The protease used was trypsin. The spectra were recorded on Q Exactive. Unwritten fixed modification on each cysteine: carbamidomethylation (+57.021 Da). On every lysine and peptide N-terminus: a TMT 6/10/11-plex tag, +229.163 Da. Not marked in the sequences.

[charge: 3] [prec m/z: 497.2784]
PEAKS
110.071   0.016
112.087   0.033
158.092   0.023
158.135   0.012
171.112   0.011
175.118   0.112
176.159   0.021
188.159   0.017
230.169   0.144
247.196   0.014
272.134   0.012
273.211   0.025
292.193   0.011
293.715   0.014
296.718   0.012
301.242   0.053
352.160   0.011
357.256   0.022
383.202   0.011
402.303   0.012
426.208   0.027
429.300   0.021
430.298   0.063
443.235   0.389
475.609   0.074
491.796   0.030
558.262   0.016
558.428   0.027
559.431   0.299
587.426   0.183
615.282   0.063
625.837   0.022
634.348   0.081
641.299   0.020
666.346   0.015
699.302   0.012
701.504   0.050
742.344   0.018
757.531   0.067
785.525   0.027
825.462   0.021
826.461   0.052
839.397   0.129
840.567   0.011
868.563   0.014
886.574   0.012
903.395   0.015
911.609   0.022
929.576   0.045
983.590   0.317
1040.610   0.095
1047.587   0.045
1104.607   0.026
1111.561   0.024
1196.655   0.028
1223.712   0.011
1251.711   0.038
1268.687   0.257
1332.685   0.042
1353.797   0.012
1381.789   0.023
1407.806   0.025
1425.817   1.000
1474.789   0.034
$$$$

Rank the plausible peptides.
KPTM(ox)DGPNR 0.99

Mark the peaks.
imm. R-NH3 (112.087), y1-NH3 (158.092), y1 (175.118), tag ion (230.169), y2-NH3 (272.134), y4-NH3 (426.208), y4 (443.235), y5 (558.262), a1 (559.431), b1 (587.426), y6-CH4SO (641.299), y7-CH4SO (742.344), a3 (757.531), b3 (785.525), y8-CH4SO (839.397), b4-CH4SO (868.563), y8 (903.395), b5-CH4SO (983.590), b6-CH4SO (1040.610), b5 (1047.587), b6 (1104.607), b8-CH4SO (1251.711)

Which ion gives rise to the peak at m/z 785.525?
m/z 785.525, ion b3, the first 3 residues (KPT), charge 1+.

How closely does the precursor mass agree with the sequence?
Against the calculated m/z of 497.2781, the error is +0.6 ppm.

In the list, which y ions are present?
y1, y4, y5 and y8.

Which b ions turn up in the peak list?
b1, b3, b5 and b6.